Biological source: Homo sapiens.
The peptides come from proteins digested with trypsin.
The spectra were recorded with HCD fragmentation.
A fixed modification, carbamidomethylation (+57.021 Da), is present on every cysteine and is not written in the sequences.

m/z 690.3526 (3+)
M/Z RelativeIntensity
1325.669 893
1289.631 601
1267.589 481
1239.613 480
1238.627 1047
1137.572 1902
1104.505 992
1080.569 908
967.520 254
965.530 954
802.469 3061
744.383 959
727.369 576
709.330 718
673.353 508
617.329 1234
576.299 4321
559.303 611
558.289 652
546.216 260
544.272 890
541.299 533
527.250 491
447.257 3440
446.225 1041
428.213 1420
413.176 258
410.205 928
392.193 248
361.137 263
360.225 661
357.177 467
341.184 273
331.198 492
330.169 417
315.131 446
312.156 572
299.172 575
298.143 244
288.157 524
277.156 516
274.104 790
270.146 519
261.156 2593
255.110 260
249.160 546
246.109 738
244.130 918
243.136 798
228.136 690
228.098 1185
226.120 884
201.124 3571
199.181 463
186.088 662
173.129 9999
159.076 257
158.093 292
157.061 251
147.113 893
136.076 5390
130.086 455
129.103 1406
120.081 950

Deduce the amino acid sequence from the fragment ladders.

The precursor is at m/z 690.3526, its charge is 3+, and its neutral mass is 2068.036 Da.

Starting from water plus a proton (19.018), the y series reads from the C-terminus:
y1 147.113: +128.095 = K
y2 261.156: +114.043 = N
y3 360.225: +99.069 = V
y4 447.257: +87.032 = S
y5 576.299: +129.042 = E
y7 802.469: +226.170 = a gap consistent with L/I + L/I
y8 965.530: +163.061 = Y
y9 1080.569: +115.039 = a gap consistent with D
y10 1137.572: +57.003 = G
y11 1238.627: +101.055 = T
y12 1325.669: +87.042 = S
Step from the final y ion to the whole peptide (MH+): 743.37 = a stretch that the mass alone does not identify

The b ladder begins at 1.007 (a proton) and is read from the N-terminus:
b2 201.124: +200.117 = maybe L/I + S, or T + V; order not shown
b3 288.157: +87.033 = S
b5 446.225: +158.068 = maybe A + S, or G + T; order not shown
b6 559.303: +113.078 = L/I
b7 673.353: +114.050 = N
b8 744.383: +71.030 = A
b ion 1104.505: +360.122 = a stretch that the mass alone does not identify

These steps get as far as (200.117 Da)S(158.068 Da)LNASTG(115.039 Da)Y(226.170 Da)ESVNK, leaving the gaps open. L = Leu or Ile.

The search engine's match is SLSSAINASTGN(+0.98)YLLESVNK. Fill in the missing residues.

SL accounts for the 200.117 gap (calc. 200.116).
SA accounts for the 158.068 gap (calc. 158.069).
N(+0.98) accounts for the 115.039 gap (calc. 115.027).
LL accounts for the 226.170 gap (calc. 226.168).
Whole peptide: calculated 2068.032 Da, measured 2068.036.

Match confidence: 99%
Identified fragments: 129.103 -> y1-H2O, 130.086 -> y1-NH3, 136.076 -> immonium Y, 147.113 -> y1, 158.093 -> int NA-CO, 159.076 -> int SA, 173.129 -> a2, 186.088 -> int NA, 201.124 -> b2, 228.098 -> int SSA-H2O, 228.136 -> int IN, 243.136 -> int LE, 244.130 -> y2-NH3, 246.109 -> int SSA, 249.160 -> int YL-CO, 261.156 -> y2, 270.146 -> b3-H2O, 274.104 -> int TGN(+0.98), 277.156 -> int YL, 288.157 -> b3, 299.172 -> int AIN, 312.156 -> int LES-H2O, 330.169 -> int LES, 357.177 -> b4-H2O, 360.225 -> y3, 361.137 -> int STGN(+0.98), 428.213 -> b5-H2O, 446.225 -> b5, 447.257 -> y4, 541.299 -> b6-H2O, 558.289 -> y5-H2O, 559.303 -> b6, 576.299 -> y5, 673.353 -> b7, 727.369 -> b8-NH3, 744.383 -> b8, 802.469 -> y7, 965.530 -> y8, 1080.569 -> y9, 1104.505 -> b12, 1137.572 -> y10, 1238.627 -> y11, 1267.589 -> b13, 1325.669 -> y12